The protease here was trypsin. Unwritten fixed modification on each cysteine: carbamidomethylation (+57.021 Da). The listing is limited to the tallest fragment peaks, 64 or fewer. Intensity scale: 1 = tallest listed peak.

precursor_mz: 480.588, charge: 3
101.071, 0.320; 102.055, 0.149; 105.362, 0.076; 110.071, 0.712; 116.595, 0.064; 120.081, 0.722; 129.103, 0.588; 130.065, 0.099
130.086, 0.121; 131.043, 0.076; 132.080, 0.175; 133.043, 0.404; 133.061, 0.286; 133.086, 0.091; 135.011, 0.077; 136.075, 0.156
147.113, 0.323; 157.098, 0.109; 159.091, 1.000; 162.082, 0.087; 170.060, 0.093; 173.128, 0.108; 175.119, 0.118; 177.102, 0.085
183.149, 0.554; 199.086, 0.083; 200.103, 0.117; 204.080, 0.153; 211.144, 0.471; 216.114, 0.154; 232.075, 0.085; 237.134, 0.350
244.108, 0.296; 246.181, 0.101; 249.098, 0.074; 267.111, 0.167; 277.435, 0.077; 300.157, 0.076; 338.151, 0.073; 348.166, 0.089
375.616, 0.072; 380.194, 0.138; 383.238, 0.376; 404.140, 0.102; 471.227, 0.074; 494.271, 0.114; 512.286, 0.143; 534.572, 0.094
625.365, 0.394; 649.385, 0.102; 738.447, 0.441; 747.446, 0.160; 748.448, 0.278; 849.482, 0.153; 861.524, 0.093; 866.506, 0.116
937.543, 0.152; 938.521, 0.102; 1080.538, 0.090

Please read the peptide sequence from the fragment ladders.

From precursor m/z 480.588 and charge 3+, the neutral mass comes to 1438.742 Da.

For the y series, read from the C-terminus and start from water plus a proton (19.018):
y1 147.113: +128.095 = K
y2 246.181: +99.068 = V
y3 383.238: +137.057 = H
y4 512.286: +129.048 = E
y5 625.365: +113.079 = L/I
y6 738.447: +113.082 = L/I
y7 866.506: +128.059 = Q
y8 937.543: +71.037 = A
End of the y ladder to MH+: 502.21 = an unread stretch

Reading, N- to C-terminus: (502.21 Da)AQLLEHVK (unresolved stretches are given as masses). Each L may be isoleucine.

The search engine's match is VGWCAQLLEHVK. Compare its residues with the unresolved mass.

502.21 = VGWC[Carbamidomethyl] (calculated 502.200)
Total: 1438.739 Da calculated, 1438.742 Da from the precursor.

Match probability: 99%
Explained peaks: 101.071 = imm(Q), 102.055 = imm(E), 110.071 = imm(H), 129.103 = a2+, 130.086 = y1-NH3+, 133.043 = imm(C(cam)), 147.113 = y1+, 157.098 = b2+, 159.091 = imm(W), 200.103 = internal AQ, 204.080 = internal CA-CO, 216.114 = internal GW-CO, 232.075 = internal CA, 237.134 = internal HV, 244.108 = internal GW, 246.181 = y2+, 380.194 = internal LEH, 383.238 = y3+, 404.140 = internal GWC, 494.271 = y4-H2O+, 512.286 = y4+, 625.365 = y5+, 738.447 = y6+, 849.482 = y7-NH3+, 866.506 = y7+, 937.543 = y8+, 1080.538 = y9-NH3+